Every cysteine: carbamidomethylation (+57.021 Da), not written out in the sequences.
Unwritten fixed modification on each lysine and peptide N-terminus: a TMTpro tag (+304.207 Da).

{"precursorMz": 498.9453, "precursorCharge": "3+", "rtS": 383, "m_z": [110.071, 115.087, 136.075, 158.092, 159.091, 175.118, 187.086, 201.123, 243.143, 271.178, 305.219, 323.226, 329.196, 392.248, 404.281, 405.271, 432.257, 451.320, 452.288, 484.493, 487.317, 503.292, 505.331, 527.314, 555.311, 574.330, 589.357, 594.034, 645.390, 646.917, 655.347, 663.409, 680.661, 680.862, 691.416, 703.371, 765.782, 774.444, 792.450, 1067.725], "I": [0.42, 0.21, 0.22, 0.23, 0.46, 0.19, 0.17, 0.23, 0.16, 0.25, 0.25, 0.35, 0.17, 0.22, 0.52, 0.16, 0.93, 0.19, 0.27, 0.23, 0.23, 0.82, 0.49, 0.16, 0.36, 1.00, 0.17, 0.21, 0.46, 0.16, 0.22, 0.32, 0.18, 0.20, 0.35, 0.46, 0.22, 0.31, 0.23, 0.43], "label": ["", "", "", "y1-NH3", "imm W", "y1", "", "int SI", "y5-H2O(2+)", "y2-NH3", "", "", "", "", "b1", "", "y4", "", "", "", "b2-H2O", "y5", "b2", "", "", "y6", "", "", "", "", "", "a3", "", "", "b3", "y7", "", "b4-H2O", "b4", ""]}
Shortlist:
1. VTWTEAAGSIR: very strong
Chemical formula: C60[13C]7H108N16[15N]2O20; Calculated monoisotopic mass: 1493.8163 Da; Precursor error: -1.5 ppm; Cleavages seen: 8 of 10; Source protein: Quinone oxidoreductase-like protein 1 (CRYZL1, O95825); Neutral mass: 1493.814 Da

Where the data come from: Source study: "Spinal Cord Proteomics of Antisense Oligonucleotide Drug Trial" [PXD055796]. This sample is of Homo sapiens origin. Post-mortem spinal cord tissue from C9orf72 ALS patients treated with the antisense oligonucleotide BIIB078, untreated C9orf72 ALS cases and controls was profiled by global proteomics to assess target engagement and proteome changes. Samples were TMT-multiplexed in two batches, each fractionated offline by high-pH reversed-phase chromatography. Proteins were proteolysed with trypsin. Spectra were acquired by HCD fragmentation; the instrument was Orbitrap Astral.